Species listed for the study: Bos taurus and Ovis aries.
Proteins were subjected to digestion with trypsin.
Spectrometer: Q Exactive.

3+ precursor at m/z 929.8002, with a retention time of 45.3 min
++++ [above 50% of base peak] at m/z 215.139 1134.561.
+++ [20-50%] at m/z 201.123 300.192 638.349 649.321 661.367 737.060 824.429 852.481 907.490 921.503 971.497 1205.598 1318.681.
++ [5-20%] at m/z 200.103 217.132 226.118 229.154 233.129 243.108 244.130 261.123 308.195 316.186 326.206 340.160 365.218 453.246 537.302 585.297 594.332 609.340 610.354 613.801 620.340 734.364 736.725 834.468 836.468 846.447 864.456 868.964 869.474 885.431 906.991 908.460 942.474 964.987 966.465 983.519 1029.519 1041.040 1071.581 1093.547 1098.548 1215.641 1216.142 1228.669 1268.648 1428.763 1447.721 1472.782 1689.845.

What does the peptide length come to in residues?
The peptide has 23 residues.

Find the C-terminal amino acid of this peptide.
Arginine (R)

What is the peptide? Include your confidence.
{"AQQKEPM(ox)IGVNQELAYFYPELFR": "98%"}

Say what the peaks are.
661.37 (y5) | 824.43 (y6) | 971.50 (y7) | 1134.56 (y8) | 1205.60 (y9) | 1318.68 (y10) | 1447.72 (y11) | 200.10 (b2) | 585.30 (b5) | 942.47 (b8) | 908.46 (prec-CH4SO^3)

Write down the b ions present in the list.
b2, b5 and b8.